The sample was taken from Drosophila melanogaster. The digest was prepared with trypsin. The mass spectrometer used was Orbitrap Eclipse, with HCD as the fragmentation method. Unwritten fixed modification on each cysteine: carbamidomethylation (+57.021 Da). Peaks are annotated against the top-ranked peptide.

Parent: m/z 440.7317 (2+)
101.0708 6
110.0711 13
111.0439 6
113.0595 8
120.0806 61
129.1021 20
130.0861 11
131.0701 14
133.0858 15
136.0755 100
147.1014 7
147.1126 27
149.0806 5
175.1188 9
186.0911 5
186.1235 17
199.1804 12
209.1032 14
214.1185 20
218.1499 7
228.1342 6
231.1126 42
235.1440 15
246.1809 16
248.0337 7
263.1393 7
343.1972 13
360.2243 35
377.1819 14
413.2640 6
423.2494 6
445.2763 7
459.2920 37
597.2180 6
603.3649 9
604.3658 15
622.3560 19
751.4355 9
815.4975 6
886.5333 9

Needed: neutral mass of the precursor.
Evaluating 2 × (m/z − 1.00728) gives 879.449 Da.

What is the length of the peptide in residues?
It contains 7 residues.

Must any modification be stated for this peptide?
Yes, as follows: cyclisation to pyroglutamate on the N-terminus.

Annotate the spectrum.
147.1126 → y1
246.1809 → y2
360.2243 → y3
459.2920 → y4
622.3560 → y5
129.1021 → y1-18
130.0861 → y1-17
343.1972 → y3-17
231.1126 → a2
186.1235 → internal VN-28
214.1185 → internal VN
235.1440 → internal YV-28
263.1393 → internal YV
377.1819 → internal YVN
101.0708 → Imm-Q
120.0806 → Imm-F
136.0755 → Imm-Y

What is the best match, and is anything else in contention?
(-17.03)-QFYVNVK - very high

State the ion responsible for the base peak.
Ion Imm-Y is the peak at m/z 136.0755: the immonium ion of tyrosine.

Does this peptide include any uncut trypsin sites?
Zero.

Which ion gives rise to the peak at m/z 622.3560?
The peak at m/z 622.3560 comes from y5, that is, the last 5 residues (YVNVK), charge 1+.

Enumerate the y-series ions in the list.
y1, y2, y3, y4 and y5.